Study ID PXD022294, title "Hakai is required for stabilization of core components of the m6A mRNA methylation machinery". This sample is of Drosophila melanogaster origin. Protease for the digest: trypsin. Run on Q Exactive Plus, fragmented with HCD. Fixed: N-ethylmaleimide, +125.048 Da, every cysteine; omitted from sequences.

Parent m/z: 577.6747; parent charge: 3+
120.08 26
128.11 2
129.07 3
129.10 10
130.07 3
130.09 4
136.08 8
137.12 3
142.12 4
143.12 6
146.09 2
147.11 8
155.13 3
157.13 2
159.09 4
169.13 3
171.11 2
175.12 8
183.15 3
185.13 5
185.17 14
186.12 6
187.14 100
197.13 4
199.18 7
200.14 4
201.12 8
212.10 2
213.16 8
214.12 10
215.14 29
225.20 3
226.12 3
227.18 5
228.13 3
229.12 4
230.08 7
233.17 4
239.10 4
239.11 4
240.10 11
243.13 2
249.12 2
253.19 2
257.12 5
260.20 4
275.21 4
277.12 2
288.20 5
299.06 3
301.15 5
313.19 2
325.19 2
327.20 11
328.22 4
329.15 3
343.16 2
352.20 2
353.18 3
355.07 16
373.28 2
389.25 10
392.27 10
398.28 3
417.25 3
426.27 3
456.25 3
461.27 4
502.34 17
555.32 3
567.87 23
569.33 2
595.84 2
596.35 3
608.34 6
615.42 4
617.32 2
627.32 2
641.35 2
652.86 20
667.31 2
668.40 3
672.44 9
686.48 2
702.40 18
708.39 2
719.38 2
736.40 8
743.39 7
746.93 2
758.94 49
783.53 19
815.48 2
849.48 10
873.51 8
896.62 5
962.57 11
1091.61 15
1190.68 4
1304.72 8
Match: TILVNVELIQFGEKK
Confidence in the match: 99%
Alternative assignments: none found
Monoisotopic mass: 1729.9978 Da | Intensity explained: 59% | Backbone bonds with an ion: 13 of 14 | From protein: LD30155p (lost, Q9VN21) | Position in protein: 485-499 | Taxon: Drosophila melanogaster | Residues the ladder does not order: G12-E13
Peak labels: y1 (147.11); y2 (275.21); y4 (461.27); y5 (608.34); y6 (736.40); y7 (849.48); y8 (962.57); y9 (1091.61); y10 (1190.68); y10 2+ (595.84); y11 (1304.72); y11 2+ (652.86); y12 2+ (702.40); y13 2+ (758.94); y14 2+ (815.48); b2 (215.14); b3 (328.22); y1-H2O (129.10); y1-NH3 (130.09); y6-NH3 (719.38); b2-H2O (197.13); a2 (187.14); int LV-CO (185.17); int VN-CO (186.12); int IL-CO (199.18); int VE-CO (201.12); int LV (213.16); int VN (214.12); int IL (227.18); int VE (229.12); int EL (243.13); int VNV (313.19); int LVN (327.20); int NVE (343.16); int LVNV (426.27); int NVEL (456.25); imm F (120.08); y10 2+ 13C (596.35)